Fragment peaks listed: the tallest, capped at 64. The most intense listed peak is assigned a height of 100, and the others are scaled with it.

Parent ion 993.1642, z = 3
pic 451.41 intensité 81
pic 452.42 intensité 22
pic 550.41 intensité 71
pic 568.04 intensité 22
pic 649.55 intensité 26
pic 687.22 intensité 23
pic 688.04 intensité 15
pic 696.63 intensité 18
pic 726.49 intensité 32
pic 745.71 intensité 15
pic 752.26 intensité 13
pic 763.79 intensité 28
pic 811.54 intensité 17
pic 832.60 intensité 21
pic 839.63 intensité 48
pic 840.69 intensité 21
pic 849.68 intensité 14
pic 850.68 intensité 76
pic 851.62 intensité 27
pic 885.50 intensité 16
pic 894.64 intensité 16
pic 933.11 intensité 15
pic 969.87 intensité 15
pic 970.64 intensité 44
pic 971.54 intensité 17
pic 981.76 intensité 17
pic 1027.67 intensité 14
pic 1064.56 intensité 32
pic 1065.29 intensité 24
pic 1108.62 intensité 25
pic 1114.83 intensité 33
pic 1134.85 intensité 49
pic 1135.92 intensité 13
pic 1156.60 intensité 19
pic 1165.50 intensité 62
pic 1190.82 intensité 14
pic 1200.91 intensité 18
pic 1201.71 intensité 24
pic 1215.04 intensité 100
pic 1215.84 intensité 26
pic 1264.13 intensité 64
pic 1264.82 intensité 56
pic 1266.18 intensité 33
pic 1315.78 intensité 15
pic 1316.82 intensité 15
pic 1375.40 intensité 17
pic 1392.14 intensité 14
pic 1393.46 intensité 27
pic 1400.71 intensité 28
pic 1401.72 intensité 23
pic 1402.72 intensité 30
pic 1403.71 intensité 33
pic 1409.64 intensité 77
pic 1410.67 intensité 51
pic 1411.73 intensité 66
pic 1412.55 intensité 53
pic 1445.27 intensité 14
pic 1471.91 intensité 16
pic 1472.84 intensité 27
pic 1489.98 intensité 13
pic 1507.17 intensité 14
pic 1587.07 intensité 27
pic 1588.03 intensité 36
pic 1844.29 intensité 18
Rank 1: [TMTpro]-FC[Carbamidomethyl]NIMGSSNGVDQEHFSNVVK[TMTpro]
ID confidence: confident, 99%
Modifications: a TMTpro tag on the N-terminus, carbamidomethylation on C2 and a TMTpro tag on K21 | Molecular formula: C116[13C]14H203N31[15N]4O40S2 | Precursor error: -0.4 ppm | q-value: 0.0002 | Source protein: Tropomodulin-3 (TMOD3, Q9NYL9) | Measured neutral mass: 2976.471 Da | Order not fixed by the main ion series: F1-N3, Q13-E14, H15-F16
Peak annotations:
pic 451.41 intensité 81 = y1
pic 452.42 intensité 22 = ?
pic 550.41 intensité 71 = y2
pic 568.04 intensité 22 = y7^2+
pic 649.55 intensité 26 = y3
pic 687.22 intensité 23 = b10^2+
pic 688.04 intensité 15 = ?
pic 696.63 intensité 18 = y9^2+
pic 726.49 intensité 32 = b3
pic 745.71 intensité 15 = ?
pic 752.26 intensité 13 = ?
pic 763.79 intensité 28 = y4
pic 811.54 intensité 17 = a4
pic 832.60 intensité 21 = ?
pic 839.63 intensité 48 = b4
pic 840.69 intensité 21 = b4 13C
pic 849.68 intensité 14 = ?
pic 850.68 intensité 76 = y5
pic 851.62 intensité 27 = y5 13C
pic 885.50 intensité 16 = ?
pic 894.64 intensité 16 = ?
pic 933.11 intensité 15 = ?
pic 969.87 intensité 15 = ?
pic 970.64 intensité 44 = b5
pic 971.54 intensité 17 = b5 13C
pic 981.76 intensité 17 = ?
pic 1027.67 intensité 14 = b6
pic 1064.56 intensité 32 = b16^2+
pic 1065.29 intensité 24 = ?
pic 1108.62 intensité 25 = ?
pic 1114.83 intensité 33 = b7
pic 1134.85 intensité 49 = y7
pic 1135.92 intensité 13 = y7 13C
pic 1156.60 intensité 19 = ?
pic 1165.50 intensité 62 = b18^2+
pic 1190.82 intensité 14 = ?
pic 1200.91 intensité 18 = ?
pic 1201.71 intensité 24 = b8
pic 1215.04 intensité 100 = b19^2+
pic 1215.84 intensité 26 = ?
pic 1264.13 intensité 64 = ?
pic 1264.82 intensité 56 = ?
pic 1266.18 intensité 33 = ?
pic 1315.78 intensité 15 = b9
pic 1316.82 intensité 15 = b9 13C
pic 1375.40 intensité 17 = ?
pic 1392.14 intensité 14 = y9
pic 1393.46 intensité 27 = ?
pic 1400.71 intensité 28 = ?
pic 1401.72 intensité 23 = ?
pic 1402.72 intensité 30 = ?
pic 1403.71 intensité 33 = ?
pic 1409.64 intensité 77 = ?
pic 1410.67 intensité 51 = ?
pic 1411.73 intensité 66 = ?
pic 1412.55 intensité 53 = ?
pic 1445.27 intensité 14 = ?
pic 1471.91 intensité 16 = b11
pic 1472.84 intensité 27 = ?
pic 1489.98 intensité 13 = ?
pic 1507.17 intensité 14 = y10
pic 1587.07 intensité 27 = b12
pic 1588.03 intensité 36 = ?
pic 1844.29 intensité 18 = ?

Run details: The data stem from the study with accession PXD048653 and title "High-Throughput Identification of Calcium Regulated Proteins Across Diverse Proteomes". The sample was taken from Homo sapiens. The sample: strain: HEK293T; material: cell lysate, soluble fraction after heating; treatment: thermal gradient 42-62 °C (PISA). The proteins had been digested by trypsin. Tandem mass spectra were obtained on Orbitrap Eclipse by means of CID fragmentation. Fragment m/z values are accurate only to about 0.5.